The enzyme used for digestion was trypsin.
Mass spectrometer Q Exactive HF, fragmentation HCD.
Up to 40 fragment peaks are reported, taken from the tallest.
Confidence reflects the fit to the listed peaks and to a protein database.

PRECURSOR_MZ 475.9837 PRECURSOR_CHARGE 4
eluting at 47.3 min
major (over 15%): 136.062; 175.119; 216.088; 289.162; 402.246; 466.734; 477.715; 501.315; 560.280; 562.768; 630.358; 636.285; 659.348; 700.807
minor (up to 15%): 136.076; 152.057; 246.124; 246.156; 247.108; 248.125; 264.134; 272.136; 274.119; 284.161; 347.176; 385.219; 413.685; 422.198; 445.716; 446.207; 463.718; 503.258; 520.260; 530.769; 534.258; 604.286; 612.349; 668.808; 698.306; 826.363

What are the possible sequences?
  GREM[Oxidation]AHQQIGM[Oxidation]EVLNR, very high, 99%

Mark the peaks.
175.119: y1, 272.136: y2-NH3, 289.162: y2, 385.219: y3-NH3, 402.246: y3, 413.685: b7^2, 446.207: internal QIGM[Oxidation], 477.715: b8^2, 501.315: y4, 520.260: y13^3, 534.258: b9^2, 562.768: b10^2, 612.349: y5-H2O, 630.358: y5, 636.285: b11^2, 698.306: b6, 700.807: b12^2, 826.363: b7